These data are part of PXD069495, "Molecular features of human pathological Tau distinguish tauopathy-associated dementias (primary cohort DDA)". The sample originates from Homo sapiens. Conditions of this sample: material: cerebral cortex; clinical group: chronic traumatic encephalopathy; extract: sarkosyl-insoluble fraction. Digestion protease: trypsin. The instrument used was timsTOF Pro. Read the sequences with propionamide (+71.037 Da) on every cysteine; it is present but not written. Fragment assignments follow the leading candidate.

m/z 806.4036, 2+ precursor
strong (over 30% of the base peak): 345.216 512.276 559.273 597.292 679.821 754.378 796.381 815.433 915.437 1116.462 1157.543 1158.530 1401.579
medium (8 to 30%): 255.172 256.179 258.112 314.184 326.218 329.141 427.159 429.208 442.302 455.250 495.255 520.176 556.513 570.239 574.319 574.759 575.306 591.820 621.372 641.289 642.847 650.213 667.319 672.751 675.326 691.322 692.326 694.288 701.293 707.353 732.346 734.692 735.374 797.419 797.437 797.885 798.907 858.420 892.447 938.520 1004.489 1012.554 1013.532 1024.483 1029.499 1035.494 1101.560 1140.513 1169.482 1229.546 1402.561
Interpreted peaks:
y5: 559.273
y8 +PTT: 858.420
y9 +G: 915.437
y10 +N: 1029.499
y12 +GA: 1157.543
b2 +[Formyl]-II: 255.172
b4 +AE: 455.250
b5 +G: 512.276
b8 +ANG: 754.378
y12-NH3: 1140.513
b11-H2O: 1035.494
precursor-NH3^2: 797.885
internal PTTPEA: 597.292
Top candidate: [Formyl]-IIAEGANGPTTPEADK
Confidence: 40%
Neutral mass: 1610.793 Da